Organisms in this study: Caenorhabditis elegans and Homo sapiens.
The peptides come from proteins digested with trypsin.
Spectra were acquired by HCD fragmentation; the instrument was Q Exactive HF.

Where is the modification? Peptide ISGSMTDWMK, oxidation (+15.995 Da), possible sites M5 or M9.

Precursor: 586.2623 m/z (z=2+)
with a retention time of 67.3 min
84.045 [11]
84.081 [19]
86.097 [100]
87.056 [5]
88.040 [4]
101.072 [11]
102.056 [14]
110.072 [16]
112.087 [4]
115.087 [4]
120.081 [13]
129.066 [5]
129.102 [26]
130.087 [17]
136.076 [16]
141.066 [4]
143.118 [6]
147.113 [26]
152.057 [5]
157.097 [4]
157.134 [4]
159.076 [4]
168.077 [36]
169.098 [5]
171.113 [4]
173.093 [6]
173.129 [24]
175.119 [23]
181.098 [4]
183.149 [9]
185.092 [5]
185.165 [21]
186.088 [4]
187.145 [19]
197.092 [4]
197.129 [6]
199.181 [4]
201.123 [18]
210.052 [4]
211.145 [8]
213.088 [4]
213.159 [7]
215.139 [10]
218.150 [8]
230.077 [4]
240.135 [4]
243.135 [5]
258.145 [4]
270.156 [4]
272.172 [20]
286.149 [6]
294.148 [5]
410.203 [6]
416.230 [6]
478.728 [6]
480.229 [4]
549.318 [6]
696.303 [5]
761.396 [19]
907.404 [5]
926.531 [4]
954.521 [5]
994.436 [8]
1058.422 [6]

It is M9, and not M5, that fits y2 at 294.148, y3 at 480.229 and y5 at 696.303. The residue carrying it is M9: ISGSMTDWM[+15.9949]K.

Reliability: confident
Fragment assignments: 84.08 imm. K-NH3; 86.10 imm. L/I; 88.04 imm. D; 129.10 y1-H2O; 130.09 y1-NH3; 147.11 y1; 173.13 a2; 201.12 b2; 240.14 b3-H2O; 258.15 b3; 294.15 y2; 416.23 y3-CH4SO; 480.23 y3; 696.30 y5; 907.40 y8-CH4SO; 994.44 y9-CH4SO; 1058.42 y9